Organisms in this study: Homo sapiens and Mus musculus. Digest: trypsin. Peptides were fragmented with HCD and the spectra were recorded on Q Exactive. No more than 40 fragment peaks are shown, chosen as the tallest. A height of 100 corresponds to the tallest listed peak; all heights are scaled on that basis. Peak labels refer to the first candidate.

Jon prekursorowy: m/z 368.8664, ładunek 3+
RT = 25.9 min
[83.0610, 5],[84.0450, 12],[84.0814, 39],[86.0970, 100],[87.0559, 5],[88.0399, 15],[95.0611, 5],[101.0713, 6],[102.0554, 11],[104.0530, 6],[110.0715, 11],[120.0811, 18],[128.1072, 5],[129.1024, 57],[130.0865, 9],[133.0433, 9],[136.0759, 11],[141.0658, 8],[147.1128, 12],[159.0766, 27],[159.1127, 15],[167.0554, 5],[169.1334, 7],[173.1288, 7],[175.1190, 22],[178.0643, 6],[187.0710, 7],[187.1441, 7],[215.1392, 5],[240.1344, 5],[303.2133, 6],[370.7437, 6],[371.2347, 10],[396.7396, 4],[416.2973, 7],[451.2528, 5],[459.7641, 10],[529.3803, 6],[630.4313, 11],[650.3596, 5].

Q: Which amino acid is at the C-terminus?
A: R, that is, arginine.

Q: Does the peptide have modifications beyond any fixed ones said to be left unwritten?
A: Yep: carbamidomethylation on C3.

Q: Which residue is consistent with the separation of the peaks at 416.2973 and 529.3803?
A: The residue mass of leucine or isoleucine (L/I) is 113.0841, which matches the gap of 113.0830.

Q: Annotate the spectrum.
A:
| m/z | ion |
|---|---|
| 175.1190 | y1 +R |
| 303.2133 | y2 +K |
| 416.2973 | y3 +L |
| 529.3803 | y4 +L |
| 630.4313 | y5 +T |
| 459.7641 | y7^2 +C[+57.0215]Q |
| 187.0710 | b2 +DA |
| 370.7437 | y6-H2O^2 |
| 371.2347 | y6-NH3^2 |
| 451.2528 | y7-NH3^2 |
| 88.0399 | a1 |
| 159.0766 | a2 |
| 187.1441 | int. TL-CO |
| 215.1392 | int. TL |
| 84.0450 | imm(Q-NH3) |
| 84.0814 | imm(K-NH3) |
| 86.0970 | imm(L/I) |
| 101.0713 | imm(Q) |
| 133.0433 | imm(C(cam)) |

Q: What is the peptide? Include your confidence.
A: {"DAC[+57.0215]QTLLKR": "99%"}